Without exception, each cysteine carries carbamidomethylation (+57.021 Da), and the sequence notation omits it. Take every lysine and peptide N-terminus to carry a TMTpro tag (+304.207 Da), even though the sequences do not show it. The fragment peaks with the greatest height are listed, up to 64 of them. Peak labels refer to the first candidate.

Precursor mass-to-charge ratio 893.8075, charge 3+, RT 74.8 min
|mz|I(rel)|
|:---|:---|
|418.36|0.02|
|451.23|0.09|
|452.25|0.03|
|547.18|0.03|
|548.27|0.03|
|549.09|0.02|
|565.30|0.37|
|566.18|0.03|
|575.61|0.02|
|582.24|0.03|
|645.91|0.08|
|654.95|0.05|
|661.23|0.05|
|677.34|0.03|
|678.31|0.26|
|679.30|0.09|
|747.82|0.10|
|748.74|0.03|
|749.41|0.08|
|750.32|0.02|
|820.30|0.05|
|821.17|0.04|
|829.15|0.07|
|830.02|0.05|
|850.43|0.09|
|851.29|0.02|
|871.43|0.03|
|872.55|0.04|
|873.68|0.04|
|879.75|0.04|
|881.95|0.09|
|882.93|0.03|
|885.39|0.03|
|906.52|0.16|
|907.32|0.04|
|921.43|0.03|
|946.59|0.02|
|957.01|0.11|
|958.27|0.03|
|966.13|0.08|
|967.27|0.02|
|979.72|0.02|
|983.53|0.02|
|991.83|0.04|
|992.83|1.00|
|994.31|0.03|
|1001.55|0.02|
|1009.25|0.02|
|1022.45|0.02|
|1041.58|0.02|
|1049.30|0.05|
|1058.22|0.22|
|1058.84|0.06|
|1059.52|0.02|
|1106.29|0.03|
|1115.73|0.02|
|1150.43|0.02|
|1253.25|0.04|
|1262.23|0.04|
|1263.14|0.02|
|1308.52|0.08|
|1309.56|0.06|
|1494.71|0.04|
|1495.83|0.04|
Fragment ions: {"y(1) +K": 451.23, "y(2) +N": 565.30, "y(3) +I": 678.31, "y(4) +A": 749.41, "y(5) +T": 850.43, "y(6) +A": 921.43, "y(7) +T": 1022.45, "b(8)": 1150.43, "b(10) +SA": 1308.52, "b(11) +W": 1494.71, "b(11) 2+": 747.82, "b(16) 2+": 1001.55, "b(17) 2+ +I": 1058.22, "y(2)-NH3": 548.27, "b(10)-H2O 2+": 645.91, "b(14)-H2O 2+": 906.52, "b(15)-H2O 2+": 957.01, "b(16)-H2O 2+": 992.83, "y(1) isotope": 452.25, "y(2) isotope": 566.18, "y(3) isotope": 679.30, "y(4) isotope": 750.32, "y(5) isotope": 851.29, "b(10) isotope": 1309.56, "b(11) isotope": 1495.83}
Match: IDSTVSQDSAWYTATAINK
Estimated confidence: secure, 99%
PTMs: only the fixed ones
Chemical formula: C106[13C]14H189N25[15N]4O39
Calculated monoisotopic mass: 2678.4049 Da
Error: -1.6 ppm
Share of listed intensity explained: 68%
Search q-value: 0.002
Protein match: Titin (TTN, Q8WZ42)
Species: Homo sapiens
Residues whose order the peaks leave open: I1-D8, S9-A10

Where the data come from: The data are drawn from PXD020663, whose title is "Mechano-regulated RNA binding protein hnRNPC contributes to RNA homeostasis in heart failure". Sample from Homo sapiens. The study asks how extracellular matrix remodelling in heart failure changes the RNA-binding protein hnRNPC, its localisation to the sarcomeric Z-disk, and alternative splicing. The proteomics part uses hnRNPC immunoprecipitation and TMT-labelled quantitative proteomics. For digestion, trypsin was used. Acquired on Orbitrap Fusion Lumos with CID. MS2 resolution: low (0.5 m/z tolerance).